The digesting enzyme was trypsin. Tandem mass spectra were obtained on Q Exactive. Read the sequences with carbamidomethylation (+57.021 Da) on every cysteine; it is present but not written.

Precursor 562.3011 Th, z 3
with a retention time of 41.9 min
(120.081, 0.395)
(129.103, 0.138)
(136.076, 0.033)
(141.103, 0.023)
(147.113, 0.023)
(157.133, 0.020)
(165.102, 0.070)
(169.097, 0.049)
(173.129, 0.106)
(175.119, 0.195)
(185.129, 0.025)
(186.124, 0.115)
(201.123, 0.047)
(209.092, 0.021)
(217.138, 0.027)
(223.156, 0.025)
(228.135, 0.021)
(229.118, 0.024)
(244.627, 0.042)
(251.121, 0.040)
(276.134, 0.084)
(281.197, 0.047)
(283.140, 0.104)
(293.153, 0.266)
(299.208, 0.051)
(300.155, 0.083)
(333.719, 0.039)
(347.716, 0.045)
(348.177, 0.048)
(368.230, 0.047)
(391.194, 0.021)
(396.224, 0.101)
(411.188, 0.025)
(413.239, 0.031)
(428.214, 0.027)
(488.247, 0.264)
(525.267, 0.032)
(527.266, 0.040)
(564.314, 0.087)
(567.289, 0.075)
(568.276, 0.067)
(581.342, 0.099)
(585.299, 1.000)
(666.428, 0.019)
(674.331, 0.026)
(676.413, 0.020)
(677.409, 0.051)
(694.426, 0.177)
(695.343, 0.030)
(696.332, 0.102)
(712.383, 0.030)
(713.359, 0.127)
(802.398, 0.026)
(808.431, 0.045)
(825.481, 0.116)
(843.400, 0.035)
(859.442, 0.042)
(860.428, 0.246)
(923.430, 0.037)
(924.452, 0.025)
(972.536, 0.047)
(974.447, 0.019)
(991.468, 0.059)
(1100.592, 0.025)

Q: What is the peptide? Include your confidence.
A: GKLPANIMFQPPTDR
How sure: 99%

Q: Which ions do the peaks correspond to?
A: immonium F at 120.081, b3-H2O²⁺ at 141.103, b2-NH3 at 169.097, y1 at 175.119, b2 at 186.124, int NI at 228.135, y4²⁺ at 244.627, int FQ at 276.134, b3-H2O at 281.197, int PAN at 283.140, y5²⁺ at 293.153, b3 at 299.208, b7²⁺ at 347.716, y6-H2O²⁺ at 348.177, y3 at 391.194, int LPAN at 396.224, int PPTD at 411.188, b8²⁺ at 413.239, y4 at 488.247, int PANIM at 527.266, b6-NH3 at 564.314, y5-H2O at 567.289, y5-NH3 at 568.276, b6 at 581.342, y5 at 585.299, a7 at 666.428, int PANIMF at 674.331, b7-H2O at 676.413, b7 at 694.426, y6-H2O at 695.343, y6-NH3 at 696.332, y6 at 713.359, y7-NH3 at 843.400, y7 at 860.428, b9 at 972.536, y8-NH3 at 974.447, y8 at 991.468, b10 at 1100.592